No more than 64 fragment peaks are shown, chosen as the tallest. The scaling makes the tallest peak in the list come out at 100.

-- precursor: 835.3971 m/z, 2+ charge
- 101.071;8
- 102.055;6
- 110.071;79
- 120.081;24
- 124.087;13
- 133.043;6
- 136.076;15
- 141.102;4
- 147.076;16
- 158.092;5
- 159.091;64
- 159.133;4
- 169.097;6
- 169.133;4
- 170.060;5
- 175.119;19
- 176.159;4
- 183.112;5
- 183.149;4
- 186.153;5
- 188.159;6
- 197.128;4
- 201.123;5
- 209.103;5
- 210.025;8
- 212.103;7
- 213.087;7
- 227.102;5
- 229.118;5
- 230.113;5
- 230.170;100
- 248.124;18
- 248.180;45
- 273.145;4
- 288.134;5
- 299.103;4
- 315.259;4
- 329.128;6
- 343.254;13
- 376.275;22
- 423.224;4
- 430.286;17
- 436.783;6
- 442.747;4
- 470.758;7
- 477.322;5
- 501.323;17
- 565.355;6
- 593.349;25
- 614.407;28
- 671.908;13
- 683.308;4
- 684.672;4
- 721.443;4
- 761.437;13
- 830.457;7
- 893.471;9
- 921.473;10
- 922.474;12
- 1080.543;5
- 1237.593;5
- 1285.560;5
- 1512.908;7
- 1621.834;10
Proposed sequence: (tmt)-LSYPAC(cam)WEWTQ, probability 99%
Molecular formula: C75[13C]4H109N16[15N]O21S | Calculated monoisotopic mass: 1668.7809 Da | Precursor mass error: -0.8 ppm | Backbone bonds with an ion: 7 of 10 | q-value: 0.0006 | Protein's organism: Homo sapiens
Interpreted peaks:
230.17,cleaved tag
159.09,imm(W)
593.35,b_3
248.12,y_2
430.29,b_2
147.08,y_1
136.08,imm(Y)
761.44,b_5
343.25,b_1
921.47,b_6
893.47,a_6
101.07,imm(Q)
102.06,imm(E)
133.04,imm(C(cam))
329.13,internal PAC(cam)
565.36,a_3
230.11,y_2-H2O
315.26,a_1

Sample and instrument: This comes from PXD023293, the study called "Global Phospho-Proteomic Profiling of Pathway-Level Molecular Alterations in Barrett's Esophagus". Species of origin: Homo sapiens. Conditions of this sample: material: esophageal biopsy; multiplexed: Barrett's esophagus, paired adjacent normal and non-Barrett's control biopsies. The proteins underwent trypsin digestion. Data were collected on Q Exactive HF-X. Fragment peaks have been charge-reduced to 1+ wherever their charge could be determined.